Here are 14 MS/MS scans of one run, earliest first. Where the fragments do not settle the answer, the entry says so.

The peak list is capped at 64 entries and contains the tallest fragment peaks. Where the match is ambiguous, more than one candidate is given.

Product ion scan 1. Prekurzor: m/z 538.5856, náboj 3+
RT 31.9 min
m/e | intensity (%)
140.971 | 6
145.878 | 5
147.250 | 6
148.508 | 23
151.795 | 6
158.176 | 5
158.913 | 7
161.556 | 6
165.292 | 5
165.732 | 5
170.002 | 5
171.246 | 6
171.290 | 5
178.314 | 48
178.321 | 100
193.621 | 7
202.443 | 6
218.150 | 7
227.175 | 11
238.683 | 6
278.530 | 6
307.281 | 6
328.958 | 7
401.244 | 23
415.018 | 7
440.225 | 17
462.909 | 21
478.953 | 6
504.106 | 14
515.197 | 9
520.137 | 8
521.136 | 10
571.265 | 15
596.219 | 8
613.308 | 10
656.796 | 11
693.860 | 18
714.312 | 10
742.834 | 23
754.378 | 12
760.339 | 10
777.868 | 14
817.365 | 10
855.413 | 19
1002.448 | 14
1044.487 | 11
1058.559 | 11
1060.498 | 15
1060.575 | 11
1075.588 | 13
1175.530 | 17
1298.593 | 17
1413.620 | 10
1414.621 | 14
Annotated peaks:
- 218.15: y2
- 1060.50: y10
- 613.31: z6
- 760.34: z7
- 817.37: z8
- 1044.49: z10
- 1175.53: z11
- 656.80: z12^2+
- 714.31: z13^2+
- 440.23: c4
- 571.27: c5
- 855.41: c8
- 1002.45: c9
- 1298.59: c12
- 1413.62: c13
- 742.83: c14^2+
- 1414.62: c13 iso1
Sequences that fit:
1. IGDHMNIGM(ox)QPADAK (confidence 0.99)
Matched intensity: 33%
Order taken from the database: I1-G2, N6-I7, Q10-A12

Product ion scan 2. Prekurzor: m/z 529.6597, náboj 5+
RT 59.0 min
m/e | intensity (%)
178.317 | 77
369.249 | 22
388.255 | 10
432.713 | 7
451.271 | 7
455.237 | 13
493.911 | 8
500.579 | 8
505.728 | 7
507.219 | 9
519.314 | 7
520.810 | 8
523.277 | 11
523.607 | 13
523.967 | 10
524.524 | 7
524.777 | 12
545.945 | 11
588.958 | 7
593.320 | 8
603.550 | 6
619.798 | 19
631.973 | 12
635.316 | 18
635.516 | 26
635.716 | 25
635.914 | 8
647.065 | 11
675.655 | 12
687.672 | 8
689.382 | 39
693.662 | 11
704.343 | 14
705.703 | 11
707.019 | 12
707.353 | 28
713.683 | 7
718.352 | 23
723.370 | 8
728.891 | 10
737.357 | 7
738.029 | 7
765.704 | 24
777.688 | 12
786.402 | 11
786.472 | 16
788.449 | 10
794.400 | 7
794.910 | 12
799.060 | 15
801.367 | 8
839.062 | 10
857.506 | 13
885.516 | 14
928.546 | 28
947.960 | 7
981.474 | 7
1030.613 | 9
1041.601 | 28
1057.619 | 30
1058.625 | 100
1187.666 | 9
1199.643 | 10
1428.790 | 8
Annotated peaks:
- 675.66: y18^3+
- 718.35: y19^3+
- 737.36: y20^3+
- 455.24: z8^2+
- 619.80: z11^2+
- 545.95: z15^3+
- 588.96: z16^3+
- 631.97: z17^3+
- 765.70: z21^3+
- 505.73: c9^2+
- 704.34: c13^2+
- 693.66: c19^3+
- 777.69: c21^3+
- 801.37: c22^3+
- 839.06: c23^3+
- 451.27: y4-17
Sequences that fit:
1. SM(ox)VTGKDEEAVLNEAERGEDHALK (confidence 0.90)
Matched intensity: 20%
Order taken from the database: S1-V3, A10-N13, E14-E16, R17-E19, D20-H21

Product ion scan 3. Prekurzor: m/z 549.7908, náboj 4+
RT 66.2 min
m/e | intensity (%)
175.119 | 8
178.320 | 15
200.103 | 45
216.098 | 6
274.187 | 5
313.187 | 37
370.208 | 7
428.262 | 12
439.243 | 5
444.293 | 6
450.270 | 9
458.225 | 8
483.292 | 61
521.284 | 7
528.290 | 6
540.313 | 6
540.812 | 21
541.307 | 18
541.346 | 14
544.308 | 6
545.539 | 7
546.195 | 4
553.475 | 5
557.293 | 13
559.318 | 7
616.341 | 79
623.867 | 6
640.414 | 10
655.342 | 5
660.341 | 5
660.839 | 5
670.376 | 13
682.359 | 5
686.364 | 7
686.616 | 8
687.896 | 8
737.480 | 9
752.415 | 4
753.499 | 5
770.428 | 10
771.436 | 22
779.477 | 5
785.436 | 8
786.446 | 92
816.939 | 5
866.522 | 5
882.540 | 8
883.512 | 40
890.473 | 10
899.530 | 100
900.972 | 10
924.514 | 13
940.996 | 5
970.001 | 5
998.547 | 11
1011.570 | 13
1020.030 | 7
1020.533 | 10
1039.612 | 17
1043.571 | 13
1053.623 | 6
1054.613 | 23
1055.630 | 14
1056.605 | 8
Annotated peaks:
- 175.12: y1
- 660.34: y11^2+
- 900.97: z16^2+
- 439.24: b8^2+
- 779.48: c7
- 623.87: c11^2+
- 687.90: c12^2+
- 752.42: c13^2+
- 816.94: c14^2+
- 890.47: c15^2+
- 941.00: c16^2+
- 1020.03: c18^2+
- 670.38: b12-18^2+
- 545.54: precursor-17^4+
- 660.84: y11^2+ iso1
- 1020.53: c18^2+ iso1
Sequences that fit:
1. LEHAVVLDPVRQEEFTASR (confidence 0.90)
Matched intensity: 12%
Order taken from the database: L1-H3, A4-L7, P9-R11, A17-S18
Probably mixed in: AQLGIGDGLVR (2+, m/z 549.82): b2 200.10, y2 274.19, b3 313.19, b4 370.21, y4 444.29, b5 483.29, b6 540.31, y5 559.32, y6 616.34, b7 655.34, y8 786.45, y9 899.53, b10 924.51

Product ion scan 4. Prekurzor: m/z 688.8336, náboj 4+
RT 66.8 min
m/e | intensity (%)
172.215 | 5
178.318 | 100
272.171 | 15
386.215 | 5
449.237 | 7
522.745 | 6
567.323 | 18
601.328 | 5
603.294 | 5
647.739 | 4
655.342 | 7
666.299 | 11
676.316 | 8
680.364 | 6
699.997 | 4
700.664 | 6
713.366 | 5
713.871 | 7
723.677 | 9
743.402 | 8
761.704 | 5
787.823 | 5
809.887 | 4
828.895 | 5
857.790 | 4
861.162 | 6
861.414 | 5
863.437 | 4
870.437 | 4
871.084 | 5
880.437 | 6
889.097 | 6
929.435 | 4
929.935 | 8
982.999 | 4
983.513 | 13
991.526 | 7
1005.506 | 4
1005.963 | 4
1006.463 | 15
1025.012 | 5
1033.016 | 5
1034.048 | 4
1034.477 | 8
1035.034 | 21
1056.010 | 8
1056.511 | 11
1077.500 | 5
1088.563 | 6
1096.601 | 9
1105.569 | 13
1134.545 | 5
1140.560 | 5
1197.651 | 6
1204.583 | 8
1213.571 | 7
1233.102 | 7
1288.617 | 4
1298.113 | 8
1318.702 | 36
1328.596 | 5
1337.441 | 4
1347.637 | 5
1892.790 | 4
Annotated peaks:
- 676.32: y18^3+
- 700.00: y19^3+
- 723.68: y20^3+
- 713.37: z13^2+
- 1005.96: z18^2+
- 1204.58: z23^2+
- 889.10: z26^3+
- 655.34: b8
- 601.33: c7
- 743.40: c9
- 1213.57: c13
- 1328.60: c14
- 929.44: c18^2+
- 1056.01: c20^2+
- 1298.11: c26^2+
- 713.87: z13^2+ iso1
- 929.94: c18^2+ iso1
- 1056.51: c20^2+ iso1
Sequences that fit:
1. AAADAALAAEPEDDEPFRRPAPAGGMR (confidence 0.90)
Matched intensity: 22%
Order taken from the database: A2-D4, A5-L7, E10-D13, E15-R18, R19-P20, A21-M26

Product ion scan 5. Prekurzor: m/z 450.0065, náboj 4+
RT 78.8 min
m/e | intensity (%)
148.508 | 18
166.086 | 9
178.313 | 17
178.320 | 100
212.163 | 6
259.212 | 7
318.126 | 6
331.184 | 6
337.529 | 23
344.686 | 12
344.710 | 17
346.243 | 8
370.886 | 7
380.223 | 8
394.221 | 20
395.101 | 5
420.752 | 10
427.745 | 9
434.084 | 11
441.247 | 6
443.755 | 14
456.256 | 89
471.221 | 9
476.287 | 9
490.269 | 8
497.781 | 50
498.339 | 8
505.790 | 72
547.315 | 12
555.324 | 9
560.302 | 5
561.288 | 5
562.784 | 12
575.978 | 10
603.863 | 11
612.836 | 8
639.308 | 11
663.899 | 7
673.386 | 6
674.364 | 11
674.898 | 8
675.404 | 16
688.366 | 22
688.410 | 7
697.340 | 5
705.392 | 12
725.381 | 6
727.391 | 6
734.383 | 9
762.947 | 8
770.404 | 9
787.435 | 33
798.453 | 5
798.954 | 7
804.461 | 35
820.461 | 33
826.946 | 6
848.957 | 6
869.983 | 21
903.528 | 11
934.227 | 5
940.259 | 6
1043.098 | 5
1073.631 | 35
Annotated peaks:
- 427.75: y7^2+
- 456.26: y8^2+
- 505.79: y9^2+
- 337.53: y9^3+
- 555.32: y10^2+
- 612.84: y11^2+
- 441.25: y12^3+
- 490.27: y13^3+
- 725.38: z6
- 497.78: z9^2+
- 547.32: z10^2+
- 770.40: z14^2+
- 826.95: z15^2+
- 476.29: b4
- 688.37: b6
- 344.69: b6^2+
- 787.44: b7
- 394.22: b7^2+
- 443.76: b8^2+
- 259.21: c2
- 346.24: c3
- 705.39: c6
- 804.46: c7
- 903.53: c8
- 1073.63: c10
- 663.90: c12^2+
- 762.95: c14^2+
- 820.46: c15^2+
- 471.22: y4-17
Sequences that fit:
1. KLSFPDVVGLRPTPDR (confidence 0.99)
Matched intensity: 59%
Order taken from the database: R11-P12, T13-P14

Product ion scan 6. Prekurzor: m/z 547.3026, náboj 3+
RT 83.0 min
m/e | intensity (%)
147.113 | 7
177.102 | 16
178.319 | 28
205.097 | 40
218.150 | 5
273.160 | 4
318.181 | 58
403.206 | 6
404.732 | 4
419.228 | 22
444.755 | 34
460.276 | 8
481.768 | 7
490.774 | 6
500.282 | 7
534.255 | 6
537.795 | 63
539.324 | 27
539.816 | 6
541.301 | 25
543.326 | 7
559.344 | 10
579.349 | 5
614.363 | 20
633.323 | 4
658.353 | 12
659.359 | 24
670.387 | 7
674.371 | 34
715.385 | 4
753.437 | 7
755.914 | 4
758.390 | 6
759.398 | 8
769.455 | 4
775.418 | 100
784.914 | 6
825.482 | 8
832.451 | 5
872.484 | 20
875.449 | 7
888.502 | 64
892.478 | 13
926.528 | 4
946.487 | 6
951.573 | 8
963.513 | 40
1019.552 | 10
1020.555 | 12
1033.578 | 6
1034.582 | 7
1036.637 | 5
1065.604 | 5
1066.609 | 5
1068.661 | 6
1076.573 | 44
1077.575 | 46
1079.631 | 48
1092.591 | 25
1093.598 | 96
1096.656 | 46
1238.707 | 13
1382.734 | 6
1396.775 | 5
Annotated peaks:
- 147.11: y1
- 419.23: y4
- 832.45: y8
- 403.21: z4
- 715.39: z7
- 1382.73: z13
- 825.48: c7
- 926.53: c8
- 1238.71: c11
- 1396.78: c13
- 892.48: b8-17
- 963.51: b9-17
- 541.30: precursor-18^3+
Sequences that fit:
1. QLEPVLQTAIQSANK (confidence 0.90)
Matched intensity: 13%
Order taken from the database: Q1-L2, E3-Q7, A9-Q11, S12-A13
Probably mixed in: GFLTDVEIAK (2+, m/z 546.80): b2 205.10, y2 218.15, b3 318.18, y4 460.28, b5 534.26, y5 559.34, b6 633.32, y6 674.37, y7 775.42, b8 875.45, y8 888.50, b9 946.49

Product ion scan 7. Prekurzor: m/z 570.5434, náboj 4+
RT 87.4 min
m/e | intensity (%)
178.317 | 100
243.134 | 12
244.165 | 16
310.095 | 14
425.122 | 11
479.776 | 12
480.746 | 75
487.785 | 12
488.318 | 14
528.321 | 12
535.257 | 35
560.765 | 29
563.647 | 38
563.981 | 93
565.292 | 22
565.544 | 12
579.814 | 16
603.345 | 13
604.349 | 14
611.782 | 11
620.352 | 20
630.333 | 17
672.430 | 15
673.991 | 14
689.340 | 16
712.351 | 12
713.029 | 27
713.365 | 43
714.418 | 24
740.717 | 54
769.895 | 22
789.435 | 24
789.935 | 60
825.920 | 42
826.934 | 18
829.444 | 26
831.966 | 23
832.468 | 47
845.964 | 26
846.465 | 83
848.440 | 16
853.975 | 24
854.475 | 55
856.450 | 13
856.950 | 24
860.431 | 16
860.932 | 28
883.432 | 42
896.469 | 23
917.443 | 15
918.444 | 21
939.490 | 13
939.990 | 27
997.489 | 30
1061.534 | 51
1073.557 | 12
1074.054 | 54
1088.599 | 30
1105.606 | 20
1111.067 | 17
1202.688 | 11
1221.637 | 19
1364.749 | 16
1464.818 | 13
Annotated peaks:
- 487.79: y8^2+
- 769.90: y13^2+
- 713.03: y19^3+
- 630.33: z5
- 479.78: z8^2+
- 579.81: z10^2+
- 939.49: z16^2+
- 825.92: c16^2+
- 883.43: c17^2+
- 997.49: c19^2+
- 1061.53: c20^2+
- 713.37: y19^3+ iso1
- 939.99: z16^2+ iso1
Sequences that fit:
1. AAGADELINYSEASLKDEVKR (confidence 0.90)
Matched intensity: 20%
Order taken from the database: G3-D5, E6-I8, N9-S11, E12-A13, S14-K16, E18-V19

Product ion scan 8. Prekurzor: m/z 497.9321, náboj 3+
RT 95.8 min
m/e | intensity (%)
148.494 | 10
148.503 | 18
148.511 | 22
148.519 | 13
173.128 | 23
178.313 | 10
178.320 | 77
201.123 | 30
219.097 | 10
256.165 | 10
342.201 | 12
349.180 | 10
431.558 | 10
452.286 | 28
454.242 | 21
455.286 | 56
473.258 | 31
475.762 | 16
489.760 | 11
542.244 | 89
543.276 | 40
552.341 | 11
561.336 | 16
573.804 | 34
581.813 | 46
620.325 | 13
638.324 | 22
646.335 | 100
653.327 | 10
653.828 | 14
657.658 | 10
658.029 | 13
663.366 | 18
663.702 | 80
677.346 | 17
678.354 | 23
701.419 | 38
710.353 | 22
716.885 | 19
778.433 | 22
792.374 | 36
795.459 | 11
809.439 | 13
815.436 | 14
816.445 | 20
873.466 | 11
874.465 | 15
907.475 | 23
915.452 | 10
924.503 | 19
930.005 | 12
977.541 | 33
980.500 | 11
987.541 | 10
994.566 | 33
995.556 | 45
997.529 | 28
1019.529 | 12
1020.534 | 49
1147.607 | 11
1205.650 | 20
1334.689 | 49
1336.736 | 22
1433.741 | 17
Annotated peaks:
- 581.81: y10^2+
- 646.34: y11^2+
- 473.26: z4
- 620.33: z5
- 677.35: z6
- 792.37: z7
- 573.80: z10^2+
- 638.32: z11^2+
- 201.12: b2
- 701.42: c6
- 816.45: c7
- 873.47: c8
- 1020.53: c9
- 1205.65: c11
- 1334.69: c12
- 678.35: z6+1
- 1147.61: z10+1
- 815.44: c7-1
- 1019.53: c9-1
- 173.13: a2
- 342.20: internal-ILD
Sequences that fit:
1. SLEQILDGFKGER (confidence 0.99)
Matched intensity: 38%
Order taken from the database: S1-L2, Q4-L6, K10-G11

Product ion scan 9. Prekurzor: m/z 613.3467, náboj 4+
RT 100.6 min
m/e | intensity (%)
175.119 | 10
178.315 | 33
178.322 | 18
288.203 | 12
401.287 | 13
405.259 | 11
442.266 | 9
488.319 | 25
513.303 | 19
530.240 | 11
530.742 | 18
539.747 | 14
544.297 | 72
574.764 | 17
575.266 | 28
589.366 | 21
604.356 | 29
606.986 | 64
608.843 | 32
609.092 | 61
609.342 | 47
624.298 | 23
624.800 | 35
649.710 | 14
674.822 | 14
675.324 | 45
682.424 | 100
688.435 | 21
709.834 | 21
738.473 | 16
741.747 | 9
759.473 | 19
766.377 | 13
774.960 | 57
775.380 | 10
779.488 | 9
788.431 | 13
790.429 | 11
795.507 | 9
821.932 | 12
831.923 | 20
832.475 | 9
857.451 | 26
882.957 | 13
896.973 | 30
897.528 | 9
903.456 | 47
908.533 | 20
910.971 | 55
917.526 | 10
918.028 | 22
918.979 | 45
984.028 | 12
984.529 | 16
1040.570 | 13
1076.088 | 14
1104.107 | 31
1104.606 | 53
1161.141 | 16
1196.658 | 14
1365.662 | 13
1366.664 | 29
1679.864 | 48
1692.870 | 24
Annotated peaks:
- 649.71: y19^3+
- 741.75: y21^3+
- 738.47: z7
- 405.26: z8^2+
- 774.96: z15^2+
- 832.48: z16^2+
- 917.53: z18^2+
- 1104.11: z21^2+
- 788.43: c7
- 903.46: c8
- 821.93: c15^2+
- 857.45: c16^2+
- 984.03: c18^2+
- 1040.57: c19^2+
- 1076.09: c20^2+
- 1104.61: c21^2+
- 1161.14: c22^2+
- 608.84: precursor-18^4+
- 609.09: precursor-17^4+
- 609.34: precursor-17^4+ iso1
- 918.03: z18^2+ iso1
- 984.53: c18^2+ iso1
Sequences that fit:
1. QVFEPGIDKPWLGSAARPLAGIK (confidence 0.99)
Matched intensity: 34%
Order taken from the database: Q1-V2, F3-E4, G6-I7, K9-A15, R17-P18
Probably mixed in: SLTELPPLLSR (2+, m/z 613.36): y1 175.12, y4 488.32, b5 544.30, y6 682.42, y7 795.51

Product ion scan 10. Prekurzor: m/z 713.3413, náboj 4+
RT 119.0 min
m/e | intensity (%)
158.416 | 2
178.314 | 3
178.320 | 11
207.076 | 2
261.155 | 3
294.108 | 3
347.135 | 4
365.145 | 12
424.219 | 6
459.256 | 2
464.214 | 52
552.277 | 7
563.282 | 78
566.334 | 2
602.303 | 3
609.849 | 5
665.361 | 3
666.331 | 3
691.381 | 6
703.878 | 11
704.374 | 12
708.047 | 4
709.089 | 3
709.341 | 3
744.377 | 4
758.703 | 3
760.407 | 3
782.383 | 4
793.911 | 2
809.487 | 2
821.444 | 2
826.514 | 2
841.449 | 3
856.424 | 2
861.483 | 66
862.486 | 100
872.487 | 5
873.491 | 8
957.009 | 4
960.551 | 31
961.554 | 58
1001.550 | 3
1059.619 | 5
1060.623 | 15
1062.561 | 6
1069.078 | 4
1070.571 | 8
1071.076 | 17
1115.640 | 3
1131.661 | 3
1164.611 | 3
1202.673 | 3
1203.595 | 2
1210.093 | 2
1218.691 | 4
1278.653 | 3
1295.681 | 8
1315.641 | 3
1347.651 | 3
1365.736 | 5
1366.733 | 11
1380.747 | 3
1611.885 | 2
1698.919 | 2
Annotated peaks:
- 709.09: precursor-17^4+
- 709.34: precursor-17^4+ iso1
Sequences that fit:
1. EC(cam)FRPNFFVNTPDINPGFLHESGR (confidence 0.40)

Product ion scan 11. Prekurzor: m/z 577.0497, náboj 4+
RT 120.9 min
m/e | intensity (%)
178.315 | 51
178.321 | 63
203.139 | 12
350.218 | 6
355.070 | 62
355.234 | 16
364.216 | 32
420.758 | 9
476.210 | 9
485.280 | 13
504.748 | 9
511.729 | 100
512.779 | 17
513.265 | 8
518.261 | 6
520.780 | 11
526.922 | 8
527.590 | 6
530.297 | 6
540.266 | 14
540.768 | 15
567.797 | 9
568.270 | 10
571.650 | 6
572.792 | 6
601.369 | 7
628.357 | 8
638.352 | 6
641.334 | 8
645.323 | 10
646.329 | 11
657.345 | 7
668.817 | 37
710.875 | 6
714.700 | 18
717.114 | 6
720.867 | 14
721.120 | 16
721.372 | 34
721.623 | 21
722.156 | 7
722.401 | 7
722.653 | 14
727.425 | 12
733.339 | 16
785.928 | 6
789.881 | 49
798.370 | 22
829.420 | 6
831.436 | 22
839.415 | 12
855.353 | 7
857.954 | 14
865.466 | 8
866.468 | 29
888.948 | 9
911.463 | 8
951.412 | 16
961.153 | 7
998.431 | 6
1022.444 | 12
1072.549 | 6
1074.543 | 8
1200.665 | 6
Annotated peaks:
- 504.75: y8^2+
- 540.27: y9^2+
- 668.82: y12^2+
- 733.34: y13^2+
- 789.88: y14^2+
- 526.92: y14^3+
- 839.42: y15^2+
- 530.30: z4
- 645.32: z5
- 714.70: z19^3+
- 628.36: b5
- 727.43: b6
- 364.22: b6^2+
- 420.76: b7^2+
- 485.28: b8^2+
- 831.44: c15^2+
- 888.95: c16^2+
- 1074.54: c19^2+
- 646.33: z5+1
- 572.79: precursor-17^4+
- 540.77: y9^2+ iso1
Sequences that fit:
1. FRPNLVIEGAEAFAEDGWKR (confidence 0.99)
Matched intensity: 31%
Order taken from the database: R2-L5, G9-E11, F13-E15, G17-K19

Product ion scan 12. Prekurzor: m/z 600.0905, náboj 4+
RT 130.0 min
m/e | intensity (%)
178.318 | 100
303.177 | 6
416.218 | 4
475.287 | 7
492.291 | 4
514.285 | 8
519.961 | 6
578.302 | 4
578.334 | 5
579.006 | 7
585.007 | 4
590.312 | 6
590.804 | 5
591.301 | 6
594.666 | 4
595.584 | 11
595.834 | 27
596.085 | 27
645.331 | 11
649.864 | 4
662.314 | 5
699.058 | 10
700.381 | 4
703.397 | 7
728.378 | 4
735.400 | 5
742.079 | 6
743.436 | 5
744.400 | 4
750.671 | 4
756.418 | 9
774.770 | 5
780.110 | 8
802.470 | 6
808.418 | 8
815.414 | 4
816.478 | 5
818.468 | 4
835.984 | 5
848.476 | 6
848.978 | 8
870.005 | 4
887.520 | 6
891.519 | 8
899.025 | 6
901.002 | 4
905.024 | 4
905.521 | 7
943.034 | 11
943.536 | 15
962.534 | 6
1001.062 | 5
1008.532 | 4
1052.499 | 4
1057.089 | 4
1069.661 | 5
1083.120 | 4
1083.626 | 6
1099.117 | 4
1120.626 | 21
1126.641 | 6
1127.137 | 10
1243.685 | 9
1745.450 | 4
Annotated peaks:
- 303.18: y2
- 645.33: y5
- 744.40: y6
- 416.22: y7^2+
- 514.29: z4
- 728.38: z6
- 815.41: z7
- 578.33: z10^2+
- 756.42: z13^2+
- 848.48: z15^2+
- 905.02: z16^2+
- 962.53: z17^2+
- 1083.12: z19^2+
- 1126.64: z20^2+
- 492.29: b9^2+
- 585.01: b16^3+
- 699.06: b19^3+
- 475.29: c4
- 590.31: c5
- 703.40: c6
- 816.48: c7
- 887.52: c8
- 1243.69: c11
- 835.98: c15^2+
- 943.03: c17^2+
- 1120.63: c20^2+
- 818.47: b15-18^2+
- 595.58: precursor-18^4+
- 595.83: precursor-17^4+
- 596.09: precursor-17^4+ iso1
- 848.98: z15^2+ iso1
- 905.52: z16^2+ iso1
- 943.54: c17^2+ iso1
- 1083.63: z19^2+ iso1
- 1127.14: z20^2+ iso1
Sequences that fit:
1. ESLKDLLALQDKLVSVDNIQR (confidence 0.99)
Matched intensity: 54%
Order taken from the database: L3-K4, Q10-D11, K12-V14, N18-I19

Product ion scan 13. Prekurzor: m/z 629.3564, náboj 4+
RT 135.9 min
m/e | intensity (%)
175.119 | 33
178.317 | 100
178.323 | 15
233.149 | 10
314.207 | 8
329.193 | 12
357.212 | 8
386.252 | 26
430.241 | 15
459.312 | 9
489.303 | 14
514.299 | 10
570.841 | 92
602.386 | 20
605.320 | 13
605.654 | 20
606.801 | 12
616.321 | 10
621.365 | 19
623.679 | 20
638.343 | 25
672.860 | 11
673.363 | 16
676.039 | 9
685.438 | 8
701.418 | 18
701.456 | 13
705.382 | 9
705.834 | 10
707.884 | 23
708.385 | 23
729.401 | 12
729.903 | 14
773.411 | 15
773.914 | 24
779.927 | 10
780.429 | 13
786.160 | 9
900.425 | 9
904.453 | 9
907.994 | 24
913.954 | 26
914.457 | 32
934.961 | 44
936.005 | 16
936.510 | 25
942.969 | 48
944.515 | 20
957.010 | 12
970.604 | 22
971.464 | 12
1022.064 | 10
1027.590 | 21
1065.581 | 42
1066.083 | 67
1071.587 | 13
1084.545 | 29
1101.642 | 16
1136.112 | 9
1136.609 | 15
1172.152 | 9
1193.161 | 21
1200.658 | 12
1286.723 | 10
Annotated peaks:
- 489.30: y5
- 602.39: y6
- 701.46: y7
- 386.25: z4
- 685.44: z7
- 1101.64: z11
- 773.41: z14^2+
- 907.99: z16^2+
- 1071.59: z19^2+
- 1136.11: z20^2+
- 357.21: b3
- 605.32: b15^3+
- 957.01: b16^2+
- 638.34: b16^3+
- 676.04: b17^3+
- 701.42: c6
- 970.60: c8
- 707.88: c11^2+
- 1022.06: c17^2+
- 1065.58: c18^2+
- 1193.16: c21^2+
- 314.21: y3-17
- 708.39: y13-17^2+
- 605.65: b15^3+ iso1
- 773.91: z14^2+ iso1
- 1066.08: c18^2+ iso1
- 1136.61: z20^2+ iso1
Sequences that fit:
1. VKEIVDRLEWEGPVYVISAIAK (confidence 0.90)
Matched intensity: 40%
Order taken from the database: V1-K2, I4-D6, R7-L8, E9-E11, G12-Y15, A19-A21

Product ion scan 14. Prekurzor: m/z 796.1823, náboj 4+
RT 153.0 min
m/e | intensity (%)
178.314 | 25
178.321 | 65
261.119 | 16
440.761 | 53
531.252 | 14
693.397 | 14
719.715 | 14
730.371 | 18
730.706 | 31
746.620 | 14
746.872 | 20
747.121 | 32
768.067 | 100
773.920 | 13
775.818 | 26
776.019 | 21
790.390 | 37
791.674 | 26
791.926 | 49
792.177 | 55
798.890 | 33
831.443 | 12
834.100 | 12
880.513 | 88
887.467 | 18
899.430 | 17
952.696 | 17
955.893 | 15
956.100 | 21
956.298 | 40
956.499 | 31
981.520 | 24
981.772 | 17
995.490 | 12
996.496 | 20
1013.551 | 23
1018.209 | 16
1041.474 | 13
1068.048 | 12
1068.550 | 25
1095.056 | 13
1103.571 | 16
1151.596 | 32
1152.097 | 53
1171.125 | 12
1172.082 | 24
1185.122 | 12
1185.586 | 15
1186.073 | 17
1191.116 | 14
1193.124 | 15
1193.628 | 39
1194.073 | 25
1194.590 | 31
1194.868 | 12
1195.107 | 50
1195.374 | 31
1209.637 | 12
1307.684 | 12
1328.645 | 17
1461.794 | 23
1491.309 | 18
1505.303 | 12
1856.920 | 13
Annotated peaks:
- 880.51: y8
- 440.76: y8^2+
- 773.92: z14^2+
- 981.52: z18^2+
- 1461.79: z26^2+
- 1095.06: b20^2+
- 730.37: b20^3+
- 1151.60: b21^2+
- 768.07: b21^3+
- 834.10: b23^3+
- 261.12: c3
- 887.47: c16^2+
- 1068.05: c19^2+
- 1103.57: c20^2+
- 1307.68: c24^2+
- 1191.12: b22-18^2+
- 791.67: precursor-18^4+
- 791.93: precursor-17^4+
- 730.71: b20^3+ iso1
- 792.18: precursor-17^4+ iso1
- 1068.55: c19^2+ iso1
- 1152.10: b21^2+ iso1
Sequences that fit:
1. EGGKPFYALLQTLSNHTPYALPTPLPVEK (confidence 0.90)
Matched intensity: 43%
Order taken from the database: E1-G3, K4-Q11, T12-N15, T17-Y19, P22-T23, L25-K29

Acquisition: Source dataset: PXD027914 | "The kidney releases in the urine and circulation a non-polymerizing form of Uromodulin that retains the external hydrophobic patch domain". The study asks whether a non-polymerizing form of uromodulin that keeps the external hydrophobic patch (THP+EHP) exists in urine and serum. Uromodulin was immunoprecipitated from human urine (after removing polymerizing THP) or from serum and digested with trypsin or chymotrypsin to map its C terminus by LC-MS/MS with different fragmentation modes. Protease used: trypsin. The fragmentation method was EThcD.